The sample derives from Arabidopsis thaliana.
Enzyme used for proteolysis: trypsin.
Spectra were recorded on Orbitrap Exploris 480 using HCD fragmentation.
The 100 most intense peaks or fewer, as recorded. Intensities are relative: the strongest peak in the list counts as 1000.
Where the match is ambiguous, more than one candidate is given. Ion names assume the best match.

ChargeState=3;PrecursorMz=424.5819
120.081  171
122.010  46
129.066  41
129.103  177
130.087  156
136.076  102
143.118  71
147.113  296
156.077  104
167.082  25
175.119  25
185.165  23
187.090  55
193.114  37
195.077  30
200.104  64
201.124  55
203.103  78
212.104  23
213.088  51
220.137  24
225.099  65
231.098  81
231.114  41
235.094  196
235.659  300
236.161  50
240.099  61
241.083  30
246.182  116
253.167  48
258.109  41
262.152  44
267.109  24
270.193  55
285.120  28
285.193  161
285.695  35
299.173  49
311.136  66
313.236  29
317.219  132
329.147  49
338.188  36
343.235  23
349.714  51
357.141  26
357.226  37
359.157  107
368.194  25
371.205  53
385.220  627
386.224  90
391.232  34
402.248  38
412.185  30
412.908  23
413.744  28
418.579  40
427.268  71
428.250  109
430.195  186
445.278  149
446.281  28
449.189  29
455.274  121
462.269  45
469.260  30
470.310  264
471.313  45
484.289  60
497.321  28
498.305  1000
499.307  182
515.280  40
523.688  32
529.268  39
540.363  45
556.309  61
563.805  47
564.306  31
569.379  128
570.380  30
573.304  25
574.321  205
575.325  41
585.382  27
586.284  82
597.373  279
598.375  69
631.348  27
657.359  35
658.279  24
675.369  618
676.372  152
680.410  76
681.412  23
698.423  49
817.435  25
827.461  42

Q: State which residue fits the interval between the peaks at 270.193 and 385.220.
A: Gap 115.027: aspartate (D), residue mass 115.027.

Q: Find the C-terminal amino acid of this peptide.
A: Lysine, i.e. K.

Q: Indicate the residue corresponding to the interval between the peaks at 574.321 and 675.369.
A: A residue mass of 101.048, that of threonine (T), matches the observed gap of 101.048.

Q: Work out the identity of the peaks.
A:
- y1 +K, 147.113
- y2 +V, 246.182
- y3 +A, 317.219
- y4 +Q, 445.278
- y5 +E, 574.321
- y6 +T, 675.369
- y6^2, 338.188
- b2 +LR, 270.193
- b3 +D, 385.220
- b3^2, 193.114
- b4 +I, 498.305
- b5 +V, 597.373
- b6 +T, 698.423
- b6^2, 349.714
- b7 +E, 827.461
- y1-18, 129.103
- y1-17, 130.087
- y4-18, 427.268
- y4-17, 428.250
- y5-18, 556.309
- y6-18, 657.359
- b2-17, 253.167
- b3-17, 368.194
- b6-18, 680.410
- b8-18^2, 469.260
- a3, 357.226
- a4, 470.310
- a5, 569.379
- parent-18^3, 418.579
- int. QA, 200.104
- int. VT, 201.124
- int. TE-28, 203.103
- int. TE-18, 213.088
- int. TE, 231.098
- int. EQ-18, 240.099
- int. EQ, 258.109
- int. QAV, 299.173
- int. EQA-18, 311.136
- int. EQA, 329.147
- int. TEQ, 359.157
- int. TEQA, 430.195
- int. RDIV, 484.289
- b3 iso1, 386.224
- y4 iso1, 446.281
- a4 iso1, 471.313
- b4 iso1, 499.307
- a5 iso1, 570.380
- y5 iso1, 575.325
- b5 iso1, 598.375
- y6 iso1, 676.372
- b6-18 iso1, 681.412

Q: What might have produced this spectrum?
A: LRDIVTEQAVK
Estimated probability: 99%

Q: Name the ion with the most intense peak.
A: The ion b4 gives the peak at m/z 498.305; it corresponds to the first 4 residues (LRDI), charge 1+.

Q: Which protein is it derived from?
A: SKA complex subunit 1 homolog (At3g60660, Q9LZZ7), residues 211 to 221 (not unique: other genes encoding it, 1).

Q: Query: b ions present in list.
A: b2, b3, b4, b5, b6 and b7.